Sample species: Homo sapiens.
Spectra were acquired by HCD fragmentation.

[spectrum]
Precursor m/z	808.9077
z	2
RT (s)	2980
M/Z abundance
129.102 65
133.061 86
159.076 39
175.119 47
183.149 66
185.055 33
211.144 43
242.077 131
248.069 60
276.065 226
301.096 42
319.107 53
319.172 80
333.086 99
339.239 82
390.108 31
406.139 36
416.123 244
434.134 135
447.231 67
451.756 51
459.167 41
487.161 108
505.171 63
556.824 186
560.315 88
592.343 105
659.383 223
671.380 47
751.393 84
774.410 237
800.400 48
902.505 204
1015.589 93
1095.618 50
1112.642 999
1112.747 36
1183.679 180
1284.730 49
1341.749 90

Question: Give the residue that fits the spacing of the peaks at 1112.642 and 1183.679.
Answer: The gap is 71.037, which matches alanine (A), residue mass 71.037.

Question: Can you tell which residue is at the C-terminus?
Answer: Arginine [R].

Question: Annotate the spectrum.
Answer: 175.119 is y1 +R, 319.172 is y3 +GS, 447.231 is y4 +Q, 560.315 is y5 +L, 659.383 is y6 +V, 774.410 is y7 +D, 902.505 is y8 +K, 451.756 is y8++, 1015.589 is y9 +L, 1112.642 is y10 +P, 556.824 is y10++, 1183.679 is y11 +A, 592.343 is y11++, 1284.730 is y12 +T, 1341.749 is y13 +G, 671.380 is y13++, 751.393 is y14++ +C(cam), 276.065 is b2 +DC(cam), 333.086 is b3 +G, 434.134 is b4 +T, 505.171 is b5 +A, 1095.618 is y10-NH3, 416.123 is b4-H2O, 487.161 is b5-H2O, 248.069 is a2, 406.139 is a4, 800.400 is precursor-NH3++, 159.076 is internal GT, 183.149 is internal PL-CO, 211.144 is internal PL, 301.096 is internal C(cam)GT-H2O, 319.107 is internal C(cam)GT, 339.239 is internal PLK

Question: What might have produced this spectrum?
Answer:
  DC(cam)GTAPLKDVLQGSR (confidence 99%)

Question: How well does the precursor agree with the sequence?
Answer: Theoretical m/z = 808.9067, thus error = +1.3 ppm.

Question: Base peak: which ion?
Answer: m/z 1112.642 represents y10, namely the last 10 residues (PLKDVLQGSR), charge 1+.

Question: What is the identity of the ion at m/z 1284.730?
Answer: The signal at m/z 1284.730 is annotated y12: the last 12 residues (TAPLKDVLQGSR), charge 1+.

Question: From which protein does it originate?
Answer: Transmembrane protease serine 12 (TMPRSS12, Q86WS5), residues 63 to 77.